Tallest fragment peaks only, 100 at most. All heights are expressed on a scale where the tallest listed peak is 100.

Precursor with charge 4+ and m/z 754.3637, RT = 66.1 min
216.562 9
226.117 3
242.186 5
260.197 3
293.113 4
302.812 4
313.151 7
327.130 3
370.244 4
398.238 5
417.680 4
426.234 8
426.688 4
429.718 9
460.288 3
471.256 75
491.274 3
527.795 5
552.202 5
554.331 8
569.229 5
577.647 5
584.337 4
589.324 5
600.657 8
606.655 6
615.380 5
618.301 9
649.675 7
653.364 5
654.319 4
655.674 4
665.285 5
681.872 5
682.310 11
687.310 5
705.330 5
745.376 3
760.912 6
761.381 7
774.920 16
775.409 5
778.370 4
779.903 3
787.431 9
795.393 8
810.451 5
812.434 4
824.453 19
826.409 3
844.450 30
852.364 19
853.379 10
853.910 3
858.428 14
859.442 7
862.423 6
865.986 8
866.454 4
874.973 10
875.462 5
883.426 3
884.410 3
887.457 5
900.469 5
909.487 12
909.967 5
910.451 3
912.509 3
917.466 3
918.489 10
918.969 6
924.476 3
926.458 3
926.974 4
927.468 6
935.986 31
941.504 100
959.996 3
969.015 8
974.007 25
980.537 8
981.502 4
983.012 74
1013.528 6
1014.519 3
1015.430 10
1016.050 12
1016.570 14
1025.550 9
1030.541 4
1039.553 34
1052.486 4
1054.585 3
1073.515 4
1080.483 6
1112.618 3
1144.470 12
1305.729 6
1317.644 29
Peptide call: DRQAFSM[Oxidation]YEPGSALKPFGGTPGDELATR
Est. probability: 90%
PTMs: oxidation on M7
Elemental formula: C131H200N36O44S
Calculated mass: 3013.4240 Da
Intensity explained: 19%
Bond coverage: 13 of 27
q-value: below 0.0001
Source protein: ARF GTPase-activating protein GIT1 (Git1, Q68FF6)
Protein positions: 512-539
Protein's organism: Mus musculus
Stretches of unproven order: D1-F5, G11-A13, L14-K15, P16-F17, G18-T20, G22-D23, L25-R28
Peak identities: 417.680 (b7-H2O²⁺) | 426.688 (b7²⁺) | 429.718 (y8²⁺) | 460.288 (y4) | 589.324 (y5) | 618.301 (b5) | 705.330 (b6) | 761.381 (y7) | 779.903 (y15²⁺) | 852.364 (b7) | 858.428 (y8) | 887.457 (y18²⁺) | 926.974 (y19-H2O²⁺) | 927.468 (y19-NH3²⁺) | 935.986 (y19²⁺) | 1015.430 (b8) | 1073.515 (y11) | 1144.470 (b9) | 1317.644 (y13)

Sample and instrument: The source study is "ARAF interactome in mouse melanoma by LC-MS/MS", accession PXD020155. Species sampled: Mus musculus. Proteins were subjected to digestion with trypsin. Measured on Q Exactive HF-X (HCD).